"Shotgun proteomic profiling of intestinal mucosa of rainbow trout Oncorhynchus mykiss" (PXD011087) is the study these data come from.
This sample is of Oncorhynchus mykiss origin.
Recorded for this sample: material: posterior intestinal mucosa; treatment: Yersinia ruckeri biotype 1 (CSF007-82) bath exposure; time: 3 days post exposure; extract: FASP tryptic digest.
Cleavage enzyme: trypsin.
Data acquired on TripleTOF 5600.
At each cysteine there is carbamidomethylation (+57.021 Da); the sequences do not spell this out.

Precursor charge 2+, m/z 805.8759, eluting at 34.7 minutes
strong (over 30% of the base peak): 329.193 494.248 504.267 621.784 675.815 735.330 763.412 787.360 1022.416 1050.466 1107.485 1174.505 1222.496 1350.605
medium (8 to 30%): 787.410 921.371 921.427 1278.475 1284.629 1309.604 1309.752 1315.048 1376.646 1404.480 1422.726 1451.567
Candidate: IFKDGEDAGAYDGPR (highly likely)
Molecular formula: C70H103N19O25 | Precursor error: -0.0 ppm | Explained intensity: 47% | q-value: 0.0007 | Stretches of unproven order: I1-F2, E6-A8, G9-D12, G13-R15
Peaks accounted for:
- y3, 329.19
- y7, 735.33
- y10, 1050.47
- y11, 1107.49
- y12, 1222.50
- y13, 1350.61
- b7-H2O, 787.36